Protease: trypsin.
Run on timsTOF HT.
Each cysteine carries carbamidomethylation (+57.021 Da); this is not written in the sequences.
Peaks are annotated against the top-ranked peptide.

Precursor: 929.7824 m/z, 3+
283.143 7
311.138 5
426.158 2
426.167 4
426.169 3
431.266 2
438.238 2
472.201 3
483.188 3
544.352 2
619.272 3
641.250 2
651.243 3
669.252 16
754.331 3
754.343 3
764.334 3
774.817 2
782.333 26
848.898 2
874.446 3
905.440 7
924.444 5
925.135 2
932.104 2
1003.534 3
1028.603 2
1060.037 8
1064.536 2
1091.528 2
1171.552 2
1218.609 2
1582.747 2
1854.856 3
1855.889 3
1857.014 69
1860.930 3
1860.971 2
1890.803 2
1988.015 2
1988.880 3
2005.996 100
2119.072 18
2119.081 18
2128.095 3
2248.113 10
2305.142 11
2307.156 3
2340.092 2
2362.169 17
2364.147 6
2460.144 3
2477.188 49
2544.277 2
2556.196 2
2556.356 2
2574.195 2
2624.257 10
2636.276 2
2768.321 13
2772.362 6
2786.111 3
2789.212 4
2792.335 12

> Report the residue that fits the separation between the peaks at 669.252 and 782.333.
Measured gap 113.081 versus residue mass 113.084: a match to leucine or isoleucine (L/I).

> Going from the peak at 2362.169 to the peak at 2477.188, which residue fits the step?
The gap amounts to 115.019; the matching residue is aspartate (D) at residue mass 115.027.

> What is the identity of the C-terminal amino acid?
Arginine, R.

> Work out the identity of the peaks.
y8: 1064.54
y12: 1582.75
y13++: 848.90
y14++: 905.44
y16: 2006.00
y17: 2119.07
y17++: 1060.04
y18: 2248.11
y19: 2305.14
y20: 2362.17
y21: 2477.19
y22: 2624.26
b2: 311.14
b3: 426.17
b4: 483.19
b6: 669.25
b7: 782.33
b10: 1091.53
y21-NH3: 2460.14
b6-H2O: 651.24
b7-H2O: 764.33
a2: 283.14
a7: 754.34

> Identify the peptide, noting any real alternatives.
#1 YFDGGEIPVLNNQFEHNLFNTYR [99%]

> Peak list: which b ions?
b2, b3, b4, b6, b7 and b10.